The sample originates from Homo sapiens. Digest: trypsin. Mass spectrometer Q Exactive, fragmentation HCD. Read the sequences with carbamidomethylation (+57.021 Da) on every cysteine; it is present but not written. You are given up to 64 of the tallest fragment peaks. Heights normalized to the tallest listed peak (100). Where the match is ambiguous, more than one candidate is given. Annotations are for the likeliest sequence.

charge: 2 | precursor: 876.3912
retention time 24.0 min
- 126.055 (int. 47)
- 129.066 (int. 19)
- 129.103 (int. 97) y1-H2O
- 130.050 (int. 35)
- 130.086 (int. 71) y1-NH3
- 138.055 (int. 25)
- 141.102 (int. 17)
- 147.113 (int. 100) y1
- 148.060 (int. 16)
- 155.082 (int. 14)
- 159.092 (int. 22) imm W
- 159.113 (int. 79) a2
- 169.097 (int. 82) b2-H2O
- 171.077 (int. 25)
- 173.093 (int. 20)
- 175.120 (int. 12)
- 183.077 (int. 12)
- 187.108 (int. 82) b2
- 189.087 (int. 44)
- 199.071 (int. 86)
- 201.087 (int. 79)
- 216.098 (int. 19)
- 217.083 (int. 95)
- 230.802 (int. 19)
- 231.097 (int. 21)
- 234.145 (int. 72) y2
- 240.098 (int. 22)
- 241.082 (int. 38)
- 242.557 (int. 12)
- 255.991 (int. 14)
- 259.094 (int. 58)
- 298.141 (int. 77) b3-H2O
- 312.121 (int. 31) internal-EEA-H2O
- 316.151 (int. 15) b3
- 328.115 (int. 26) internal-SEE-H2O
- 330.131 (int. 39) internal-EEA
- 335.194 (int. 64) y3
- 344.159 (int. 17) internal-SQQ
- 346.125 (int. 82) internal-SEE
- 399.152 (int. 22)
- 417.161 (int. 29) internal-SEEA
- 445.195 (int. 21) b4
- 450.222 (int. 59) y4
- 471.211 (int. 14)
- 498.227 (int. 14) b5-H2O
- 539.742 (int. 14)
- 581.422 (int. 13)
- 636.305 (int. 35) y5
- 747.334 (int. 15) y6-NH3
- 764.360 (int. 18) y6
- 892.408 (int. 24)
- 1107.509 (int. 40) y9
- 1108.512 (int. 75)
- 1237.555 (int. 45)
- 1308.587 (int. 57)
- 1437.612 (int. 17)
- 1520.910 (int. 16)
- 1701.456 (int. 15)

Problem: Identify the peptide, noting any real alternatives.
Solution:
  VSEEAESQQQWDTSK - 99%

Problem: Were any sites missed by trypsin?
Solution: Missed sites: 0.